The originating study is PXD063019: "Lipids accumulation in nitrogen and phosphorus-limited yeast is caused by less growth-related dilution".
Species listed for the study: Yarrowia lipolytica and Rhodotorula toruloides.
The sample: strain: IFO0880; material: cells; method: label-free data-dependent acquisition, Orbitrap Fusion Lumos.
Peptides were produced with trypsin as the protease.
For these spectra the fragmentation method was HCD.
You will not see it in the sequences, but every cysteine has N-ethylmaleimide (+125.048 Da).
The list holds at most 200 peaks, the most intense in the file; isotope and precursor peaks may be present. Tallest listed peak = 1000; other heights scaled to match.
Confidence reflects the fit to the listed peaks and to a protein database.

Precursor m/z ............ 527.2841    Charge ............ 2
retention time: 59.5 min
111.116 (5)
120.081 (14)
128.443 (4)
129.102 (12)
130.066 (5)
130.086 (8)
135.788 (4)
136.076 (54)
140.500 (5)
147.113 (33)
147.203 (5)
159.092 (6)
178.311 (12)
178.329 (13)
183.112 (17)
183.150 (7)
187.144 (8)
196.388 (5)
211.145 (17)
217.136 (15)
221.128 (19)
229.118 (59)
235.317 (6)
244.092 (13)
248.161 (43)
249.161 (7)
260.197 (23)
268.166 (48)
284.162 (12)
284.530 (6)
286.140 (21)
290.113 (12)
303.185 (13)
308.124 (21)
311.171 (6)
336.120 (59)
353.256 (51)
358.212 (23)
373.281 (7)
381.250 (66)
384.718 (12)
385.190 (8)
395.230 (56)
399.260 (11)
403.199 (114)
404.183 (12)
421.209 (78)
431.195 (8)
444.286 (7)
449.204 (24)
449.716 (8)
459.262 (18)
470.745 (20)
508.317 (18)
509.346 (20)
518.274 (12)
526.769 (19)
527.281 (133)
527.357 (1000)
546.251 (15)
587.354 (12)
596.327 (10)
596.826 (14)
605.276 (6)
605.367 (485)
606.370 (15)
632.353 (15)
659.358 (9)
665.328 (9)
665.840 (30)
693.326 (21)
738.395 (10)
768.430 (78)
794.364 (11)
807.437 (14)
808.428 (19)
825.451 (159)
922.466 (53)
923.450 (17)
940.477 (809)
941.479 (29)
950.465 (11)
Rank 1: LDGYPLFTK
Reliability: near certain
Next best: none
Elemental formula: C51H76N10O14
Theoretical neutral mass: 1052.5542 Da
Precursor mass error: -0.6 ppm
Explained intensity: 58%
Neutral mass: 1052.554 Da
Order taken from the database: none
Ions assigned: [(120.081, "imm F"), (129.102, "y1-H2O"), (130.086, "y1-NH3"), (136.076, "imm Y"), (147.113, "y1"), (183.150, "int. PL-CO"), (211.145, "int. PL"), (229.118, "b2"), (248.161, "y2"), (286.140, "b3"), (303.185, "y5²⁺"), (336.120, "int. DGY"), (358.212, "int. PLF"), (384.718, "y6²⁺"), (395.230, "y3"), (421.209, "a4"), (431.195, "b4-H2O"), (449.204, "b4"), (459.262, "int. PLFT"), (470.745, "y8²⁺"), (508.317, "y4"), (518.274, "parent-H2O²⁺"), (527.281, "parent²⁺"), (546.251, "b5"), (587.354, "y5-H2O"), (605.367, "y5"), (606.370, "y5 isotope"), (768.430, "y6"), (807.437, "y7-H2O"), (808.428, "y7-NH3"), (825.451, "y7"), (922.466, "y8-H2O"), (923.450, "y8-NH3"), (940.477, "y8"), (941.479, "y8 isotope")]